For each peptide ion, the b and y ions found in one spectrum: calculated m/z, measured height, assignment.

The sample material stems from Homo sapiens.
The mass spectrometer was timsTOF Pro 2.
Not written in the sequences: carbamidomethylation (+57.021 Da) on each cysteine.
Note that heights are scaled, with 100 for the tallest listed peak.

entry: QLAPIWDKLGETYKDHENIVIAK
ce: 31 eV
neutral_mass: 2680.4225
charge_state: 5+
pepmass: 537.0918
peaks:
  313.187: 49.7  # b3
  331.234: 100.0  # y3
  430.302: 43.5  # y4
  519.783: 77.5  # y9++
  543.386: 68.6  # y5
  657.429: 13.1  # y6
  780.407: 73.3  # y13++
  786.472: 61.3  # y7
  808.918: 55.0  # y14++
  929.507: 66.5  # y16++
  1038.558: 48.7  # y9

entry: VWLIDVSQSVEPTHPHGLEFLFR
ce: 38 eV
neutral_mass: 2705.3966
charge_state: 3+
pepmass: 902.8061
peaks:
  399.239: 100.0  # b3
  512.323: 39.1  # b4
  558.303: 70.7  # y9++
  725.883: 97.0  # y12++
  1154.590: 94.0  # y20++

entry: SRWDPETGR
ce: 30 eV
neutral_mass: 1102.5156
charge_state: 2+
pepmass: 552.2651
peaks:
  333.188: 45.1  # y3
  545.247: 89.0  # b4
  559.283: 100.0  # y5
  771.342: 38.0  # b6
  860.390: 40.4  # y7

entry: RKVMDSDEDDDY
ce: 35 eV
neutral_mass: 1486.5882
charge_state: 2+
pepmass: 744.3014
peaks:
  630.339: 80.9  # b5
  858.264: 100.0  # y7
  961.441: 95.1  # b8
  973.291: 50.0  # y8
  1076.468: 12.3  # b9
  1104.331: 36.4  # y9
  1191.495: 32.1  # b10
  1306.522: 58.0  # b11

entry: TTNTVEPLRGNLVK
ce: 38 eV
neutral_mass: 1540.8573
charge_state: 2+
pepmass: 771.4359
peaks:
  418.193: 100.0  # b4
  517.262: 80.7  # b5
  646.304: 81.3  # b6
  686.431: 27.7  # y6
  896.568: 25.3  # y8
  1025.610: 68.1  # y9
  1124.679: 41.0  # y10
  1183.607: 37.4  # b11
  1225.726: 5.4  # y11
  1296.691: 68.7  # b12
  1395.759: 32.5  # b13

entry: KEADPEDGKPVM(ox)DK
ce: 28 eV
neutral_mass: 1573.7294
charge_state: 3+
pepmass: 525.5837
peaks:
  329.182: 25.5  # b3
  395.710: 100.0  # y7++
  409.175: 50.5  # y3
  444.209: 48.0  # b4
  541.262: 17.5  # b5
  566.271: 57.0  # y10++
  605.296: 50.5  # y5
  657.306: 13.5  # b12++
  659.303: 69.0  # y12++
  670.304: 24.5  # b6
  714.819: 56.5  # b13++
  723.824: 66.0  # y13++
  733.391: 61.5  # y6
  785.331: 56.5  # b7
  790.413: 36.5  # y7
  842.353: 42.0  # b8
  905.440: 38.5  # y8
  1131.535: 71.5  # y10

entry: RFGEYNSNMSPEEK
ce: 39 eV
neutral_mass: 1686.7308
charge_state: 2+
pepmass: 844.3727
peaks:
  276.155: 97.7  # y2
  502.251: 50.0  # y4
  589.283: 53.0  # y5
  720.323: 89.4  # y6
  834.366: 71.2  # y7
  968.422: 100.0  # b8
  1099.463: 22.7  # b9
  1186.495: 52.3  # b10

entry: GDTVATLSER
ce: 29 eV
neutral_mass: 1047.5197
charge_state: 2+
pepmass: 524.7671
peaks:
  373.172: 74.8  # b4
  391.194: 74.8  # y3
  504.278: 100.0  # y4
  605.325: 100.0  # y5
  658.341: 60.2  # b7
  676.362: 48.8  # y6
  775.431: 98.4  # y7
  874.415: 76.4  # b9

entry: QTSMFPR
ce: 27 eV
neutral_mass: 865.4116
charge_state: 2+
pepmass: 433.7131
peaks:
  230.114: 19.7  # b2
  272.172: 22.2  # y2
  419.240: 73.2  # y3
  550.281: 31.8  # y4
  637.313: 100.0  # y5
  738.360: 38.6  # y6

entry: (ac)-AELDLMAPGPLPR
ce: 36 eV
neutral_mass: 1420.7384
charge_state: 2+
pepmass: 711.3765
peaks:
  356.182: 54.4  # b3
  471.209: 55.1  # b4
  584.293: 48.1  # b5
  636.383: 100.0  # y6
  707.420: 32.2  # y7
  715.333: 23.9  # b6
  786.370: 39.2  # b7
  838.460: 51.3  # y8
  951.544: 32.2  # y9
  1066.571: 46.8  # y10
  1247.634: 32.5  # b12

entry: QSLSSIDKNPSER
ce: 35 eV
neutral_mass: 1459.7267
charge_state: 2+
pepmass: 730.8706
peaks:
  329.182: 67.1  # b3
  488.246: 83.9  # y4
  602.289: 70.9  # y5
  731.357: 100.0  # b7
  958.495: 46.5  # y8
  1045.527: 75.5  # y9